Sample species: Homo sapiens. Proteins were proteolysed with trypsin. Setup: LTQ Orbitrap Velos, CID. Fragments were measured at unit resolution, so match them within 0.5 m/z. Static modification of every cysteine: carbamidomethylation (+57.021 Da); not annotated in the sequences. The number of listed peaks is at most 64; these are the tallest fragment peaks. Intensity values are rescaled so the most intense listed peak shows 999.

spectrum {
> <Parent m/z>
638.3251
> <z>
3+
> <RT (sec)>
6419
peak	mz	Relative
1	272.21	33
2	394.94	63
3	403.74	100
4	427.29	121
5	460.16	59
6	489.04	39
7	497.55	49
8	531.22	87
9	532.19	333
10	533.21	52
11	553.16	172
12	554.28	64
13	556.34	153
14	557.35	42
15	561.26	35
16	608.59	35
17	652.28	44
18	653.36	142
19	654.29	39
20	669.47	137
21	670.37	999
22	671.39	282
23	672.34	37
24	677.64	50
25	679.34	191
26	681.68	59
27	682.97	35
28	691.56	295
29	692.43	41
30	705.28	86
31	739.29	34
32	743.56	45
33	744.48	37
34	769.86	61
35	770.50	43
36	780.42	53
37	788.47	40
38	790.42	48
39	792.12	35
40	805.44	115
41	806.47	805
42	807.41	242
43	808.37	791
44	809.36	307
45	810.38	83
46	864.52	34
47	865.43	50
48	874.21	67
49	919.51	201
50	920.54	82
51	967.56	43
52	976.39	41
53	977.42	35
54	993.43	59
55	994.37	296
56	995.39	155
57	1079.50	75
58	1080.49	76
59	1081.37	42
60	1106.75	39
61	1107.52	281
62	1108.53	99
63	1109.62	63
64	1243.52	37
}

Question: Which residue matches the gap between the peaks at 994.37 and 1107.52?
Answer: The difference is 113.15, which corresponds to leucine or isoleucine (L/I), residue mass 113.08.

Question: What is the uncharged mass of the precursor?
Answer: The calculation (m/z − 1.00728) × 3 returns 1911.953 Da.

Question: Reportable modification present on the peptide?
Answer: Yes (a heavy SILAC label on R1, a heavy SILAC label on K9 and a heavy SILAC label on R14).

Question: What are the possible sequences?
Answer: R[Label:13C(6)15N(4)]YSDFEWLK[Label:13C(6)15N(2)]NELER[Label:13C(6)15N(4)] (99%)

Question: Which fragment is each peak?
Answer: y6++ = 403.74; y3 = 427.29; b4 = 532.19; b4 iso1 = 533.21; y8++ = 553.16; y4 = 556.34; y4 iso1 = 557.35; y5-H2O = 652.28; y5-NH3 = 653.36; y5-NH3 iso1 = 654.29; y5 = 670.37; y5 iso1 = 671.39; b5 = 679.34; y10++ = 691.56; a6 = 780.42; y6-H2O = 788.47; b6-H2O = 790.42; y6 = 806.47; y6 iso1 = 807.41; b6 = 808.37; b6 iso1 = 809.36; y7 = 919.51; y7 iso1 = 920.54; b7-H2O = 976.39; b7 = 994.37; b7 iso1 = 995.39; b8 = 1107.52; b8 iso1 = 1108.53; b9 = 1243.52

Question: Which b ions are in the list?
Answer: b4, b5, b6, b7, b8 and b9.

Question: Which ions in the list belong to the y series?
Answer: y3, y4, y5, y6, y7, y8 and y10.